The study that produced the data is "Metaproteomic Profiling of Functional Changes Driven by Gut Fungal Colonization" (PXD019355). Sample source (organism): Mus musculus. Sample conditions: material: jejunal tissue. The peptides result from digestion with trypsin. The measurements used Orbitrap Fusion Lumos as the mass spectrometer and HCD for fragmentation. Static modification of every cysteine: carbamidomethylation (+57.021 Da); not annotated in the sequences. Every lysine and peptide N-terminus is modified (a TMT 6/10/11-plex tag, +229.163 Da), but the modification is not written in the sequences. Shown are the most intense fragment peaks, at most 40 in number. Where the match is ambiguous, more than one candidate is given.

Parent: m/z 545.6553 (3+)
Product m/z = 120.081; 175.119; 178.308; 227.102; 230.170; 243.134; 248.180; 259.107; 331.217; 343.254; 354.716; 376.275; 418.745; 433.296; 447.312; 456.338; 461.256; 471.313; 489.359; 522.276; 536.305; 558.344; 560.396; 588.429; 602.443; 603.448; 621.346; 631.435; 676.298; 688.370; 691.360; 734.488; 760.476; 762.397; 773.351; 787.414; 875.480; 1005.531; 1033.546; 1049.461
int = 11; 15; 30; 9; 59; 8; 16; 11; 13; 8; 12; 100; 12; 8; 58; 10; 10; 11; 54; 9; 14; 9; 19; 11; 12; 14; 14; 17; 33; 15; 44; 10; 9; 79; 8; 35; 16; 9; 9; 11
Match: QADFAIEALAK (uncertain); QADFALEALAK (uncertain)
Explained peaks, assuming the first:
376.28	y1
447.31	y2
560.40	y3
631.44	y4
760.48	y5
691.36	b4
762.40	b5
875.48	b6
243.13	int. IE
120.08	imm F
230.17	cleaved tag